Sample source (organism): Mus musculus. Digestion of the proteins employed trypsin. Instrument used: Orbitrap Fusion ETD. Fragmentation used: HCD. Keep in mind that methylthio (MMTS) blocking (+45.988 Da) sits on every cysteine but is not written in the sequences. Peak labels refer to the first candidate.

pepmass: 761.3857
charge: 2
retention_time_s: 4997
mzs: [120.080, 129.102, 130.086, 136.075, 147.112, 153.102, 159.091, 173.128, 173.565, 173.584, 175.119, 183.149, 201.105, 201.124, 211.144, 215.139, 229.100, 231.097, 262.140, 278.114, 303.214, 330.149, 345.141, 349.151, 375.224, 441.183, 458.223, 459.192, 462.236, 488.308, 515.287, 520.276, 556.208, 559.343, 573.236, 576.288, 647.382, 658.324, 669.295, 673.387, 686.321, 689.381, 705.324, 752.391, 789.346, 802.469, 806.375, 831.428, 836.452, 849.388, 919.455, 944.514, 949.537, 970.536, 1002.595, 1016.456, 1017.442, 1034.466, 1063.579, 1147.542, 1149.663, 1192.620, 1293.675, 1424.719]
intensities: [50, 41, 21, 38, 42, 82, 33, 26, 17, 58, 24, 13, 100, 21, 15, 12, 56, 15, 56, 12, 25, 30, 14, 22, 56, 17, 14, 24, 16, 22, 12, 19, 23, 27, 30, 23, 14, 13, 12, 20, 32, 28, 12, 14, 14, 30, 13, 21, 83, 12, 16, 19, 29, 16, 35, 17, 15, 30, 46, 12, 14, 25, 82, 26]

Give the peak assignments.
y1-H2O (129.10); y1-NH3 (130.09); Imm-Y (136.08); y1 (147.11); a2 (201.11); b2 (229.10); TE internal (231.10); y2 (262.14); YN internal (278.11); b3 (330.15); TEN internal (345.14); YNA internal (349.15); y3 (375.22); b4-H2O (441.18); TENI internal (458.22); b4 (459.19); IYNA internal (462.24); y4 (488.31); b5-NH3 (556.21); y5 (559.34); b5 (573.24); a6 (658.32); b6-NH3 (669.30); y6 (673.39); b6 (686.32); precursor-H2O++ (752.39); y7 (836.45); b7 (849.39); y8 (949.54); b9-H2O (1016.46); b9-NH3 (1017.44); b9 (1034.47); y9 (1063.58); b10 (1147.54); y10 (1192.62); y11 (1293.68); y12 (1424.72)

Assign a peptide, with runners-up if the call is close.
{"PMTENIYNAIIDK": 0.99}

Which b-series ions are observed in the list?
b2, b3, b4, b5, b6, b7, b9 and b10.

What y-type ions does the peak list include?
y1, y2, y3, y4, y5, y6, y7, y8, y9, y10, y11 and y12.

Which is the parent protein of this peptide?
Long-chain fatty acid transport protein 2 (Slc27a2, O35488), residues 604 to 616.

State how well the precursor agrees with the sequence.
The error is +1.6 ppm, given a calculated m/z of 761.3845.